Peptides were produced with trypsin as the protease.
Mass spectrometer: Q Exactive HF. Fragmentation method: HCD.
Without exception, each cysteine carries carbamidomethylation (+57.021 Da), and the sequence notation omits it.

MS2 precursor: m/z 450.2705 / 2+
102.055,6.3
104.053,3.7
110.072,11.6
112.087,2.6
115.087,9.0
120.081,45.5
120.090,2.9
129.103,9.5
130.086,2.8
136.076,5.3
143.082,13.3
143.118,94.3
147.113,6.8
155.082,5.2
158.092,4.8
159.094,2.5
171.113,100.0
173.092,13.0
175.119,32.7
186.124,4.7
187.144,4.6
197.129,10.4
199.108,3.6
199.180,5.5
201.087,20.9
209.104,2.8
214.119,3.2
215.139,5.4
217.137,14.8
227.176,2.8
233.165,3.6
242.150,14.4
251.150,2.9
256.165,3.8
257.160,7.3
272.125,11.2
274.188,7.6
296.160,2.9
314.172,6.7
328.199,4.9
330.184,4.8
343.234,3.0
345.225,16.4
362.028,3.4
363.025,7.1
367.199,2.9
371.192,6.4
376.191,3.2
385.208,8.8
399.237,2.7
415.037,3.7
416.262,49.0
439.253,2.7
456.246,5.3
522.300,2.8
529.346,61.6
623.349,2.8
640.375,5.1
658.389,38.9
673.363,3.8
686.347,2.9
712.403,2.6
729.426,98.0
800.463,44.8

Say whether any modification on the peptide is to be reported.
No, none to report.

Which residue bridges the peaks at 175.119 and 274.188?
Spacing 99.069 -> valine (V), residue mass 99.068.

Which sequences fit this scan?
{"VAAELAAVR": 0.99}

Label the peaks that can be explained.
102.055 Imm-E, 112.087 Imm-R-NH3, 115.087 int(AA-CO), 143.082 int(AA), 143.118 a2, 158.092 y1-NH3, 171.113 b2, 173.092 int(AE-CO), 175.119 y1, 201.087 int(AE), 242.150 b3, 256.165 int(LAA), 257.160 y2-NH3, 272.125 int(AAE), 274.188 y2, 296.160 int(AEL-H2O), 314.172 int(AEL), 328.199 y3-NH3, 345.225 y3, 371.192 b4, 385.208 int(AAEL), 399.237 y4-NH3, 416.262 y4, 529.346 y5, 640.375 y6-H2O, 658.389 y6, 712.403 y7-NH3, 729.426 y7, 800.463 y8

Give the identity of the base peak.
m/z 171.113 is identified as b2, representing the first 2 residues (VA), charge 1+.

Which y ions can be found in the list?
y1, y2, y3, y4, y5, y6, y7 and y8.